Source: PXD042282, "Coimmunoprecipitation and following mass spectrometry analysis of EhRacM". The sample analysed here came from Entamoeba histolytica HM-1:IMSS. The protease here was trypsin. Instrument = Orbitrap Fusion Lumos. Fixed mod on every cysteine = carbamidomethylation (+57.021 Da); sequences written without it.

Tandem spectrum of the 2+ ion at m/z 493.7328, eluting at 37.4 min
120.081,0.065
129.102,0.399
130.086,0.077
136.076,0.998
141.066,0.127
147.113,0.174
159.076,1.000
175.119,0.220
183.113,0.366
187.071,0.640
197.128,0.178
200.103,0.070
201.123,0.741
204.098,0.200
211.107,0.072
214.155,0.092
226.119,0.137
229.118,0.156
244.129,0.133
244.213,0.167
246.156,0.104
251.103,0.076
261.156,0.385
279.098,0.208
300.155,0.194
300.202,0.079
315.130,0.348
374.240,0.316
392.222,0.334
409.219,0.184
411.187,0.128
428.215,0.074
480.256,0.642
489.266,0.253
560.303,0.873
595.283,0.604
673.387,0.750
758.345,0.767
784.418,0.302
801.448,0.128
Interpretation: EVYDAYAR
Est. probability: 0.99
Calculated monoisotopic mass: 985.4505 Da; Matched intensity: 35%; Cleavages seen: 6 of 7; Protein: Rho guanine nucleotide exchange factor, putative (EHI_039480, C4M8C8); Precursor neutral mass: 985.451 Da; Order not fixed by the main ion series: E1-V2
Peaks accounted for: imm(Y) = 136.076; y(1) = 175.119; a(2) = 201.123; b(2)-18 = 211.107; b(2) = 229.118; y(2) = 246.156; y(3) = 409.219; y(4) = 480.256; y(5) = 595.283; y(6) = 758.345